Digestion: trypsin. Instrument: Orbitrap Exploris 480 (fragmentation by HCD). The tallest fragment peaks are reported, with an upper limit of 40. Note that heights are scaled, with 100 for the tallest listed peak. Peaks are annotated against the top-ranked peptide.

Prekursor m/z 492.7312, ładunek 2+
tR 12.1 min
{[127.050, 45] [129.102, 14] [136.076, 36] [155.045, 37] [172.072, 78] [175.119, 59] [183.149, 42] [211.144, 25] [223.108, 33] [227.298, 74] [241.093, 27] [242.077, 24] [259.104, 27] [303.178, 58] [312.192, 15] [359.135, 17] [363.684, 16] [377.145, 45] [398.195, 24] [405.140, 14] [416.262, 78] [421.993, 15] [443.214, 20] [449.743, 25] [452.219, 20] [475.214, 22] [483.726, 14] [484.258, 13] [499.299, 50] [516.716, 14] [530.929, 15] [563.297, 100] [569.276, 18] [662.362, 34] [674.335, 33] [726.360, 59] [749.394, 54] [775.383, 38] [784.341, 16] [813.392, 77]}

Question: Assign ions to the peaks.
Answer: y1+ = 175.12; y2+ = 303.18; y3+ = 416.26; y4+ = 563.30; y5+ = 726.36; y5++ = 363.68; y6+ = 813.39; b2+ = 172.07; b3+ = 259.10; y4-CH4SO+ = 499.30; y5-CH4SO+ = 662.36; y6-CH4SO+ = 749.39; y6-H2O++ = 398.20; b2-NH3+ = 155.05; b3-H2O+ = 241.09; b3-NH3+ = 242.08; b4-NH3+ = 405.14; precursor-H2O++ = 483.73; Imm-Y = 136.08

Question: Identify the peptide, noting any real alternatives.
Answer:
  GNSYM[+15.9949]IQR, high, 99%

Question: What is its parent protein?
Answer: Integrin alpha-3 (ITGA3, P26006), residues 222 to 229.

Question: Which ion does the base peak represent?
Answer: At m/z 563.297 the ion is y4+, which denotes the last 4 residues (MIQR), charge 1+.